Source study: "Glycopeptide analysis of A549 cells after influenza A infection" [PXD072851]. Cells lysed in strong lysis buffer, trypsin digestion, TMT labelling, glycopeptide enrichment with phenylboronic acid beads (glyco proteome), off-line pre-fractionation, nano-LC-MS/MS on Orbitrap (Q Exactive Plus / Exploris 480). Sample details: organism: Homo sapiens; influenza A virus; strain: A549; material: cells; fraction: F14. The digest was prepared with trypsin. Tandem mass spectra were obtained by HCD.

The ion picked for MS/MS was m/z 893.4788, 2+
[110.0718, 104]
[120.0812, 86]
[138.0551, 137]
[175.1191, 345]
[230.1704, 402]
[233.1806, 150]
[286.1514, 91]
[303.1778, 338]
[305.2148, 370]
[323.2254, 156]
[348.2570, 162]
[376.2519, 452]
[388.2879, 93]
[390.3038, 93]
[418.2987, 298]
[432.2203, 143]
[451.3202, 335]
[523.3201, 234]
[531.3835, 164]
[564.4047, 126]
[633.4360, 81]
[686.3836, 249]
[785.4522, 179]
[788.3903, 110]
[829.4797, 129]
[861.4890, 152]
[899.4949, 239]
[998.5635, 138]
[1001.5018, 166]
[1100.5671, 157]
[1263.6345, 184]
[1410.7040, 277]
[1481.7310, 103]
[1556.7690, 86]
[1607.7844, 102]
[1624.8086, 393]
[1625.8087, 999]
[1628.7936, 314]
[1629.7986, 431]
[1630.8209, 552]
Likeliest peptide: [TMTpro]-AFYVNVLNEEQR
Confidence: secure, 99%
Other possibilities: none found
Modifications: a TMTpro tag on the N-terminus; Elemental formula: C74[13C]7H125N19[15N]2O24; Calculated monoisotopic mass: 1784.9382 Da; Precursor mass error: +2.7 ppm; Bond coverage: 9 of 11; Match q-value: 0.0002; Protein: Catalase (CAT, P04040); Position in protein: 445-456; Taxon: Homo sapiens; Order not shown by the fragments: L7-E9
Identified fragments: y1+ = 175.1191; y2+ = 303.1778; y3+ = 432.2203; y6+ = 788.3903; y8+ = 1001.5018; y9+ = 1100.5671; y10+ = 1263.6345; y11+ = 1410.7040; b1+ = 376.2519; b2+ = 523.3201; b3+ = 686.3836; b4+ = 785.4522; b5+ = 899.4949; b6+ = 998.5635; y2-NH3+ = 286.1514; a1+ = 348.2570; imm F = 120.0812; tag ion = 305.2148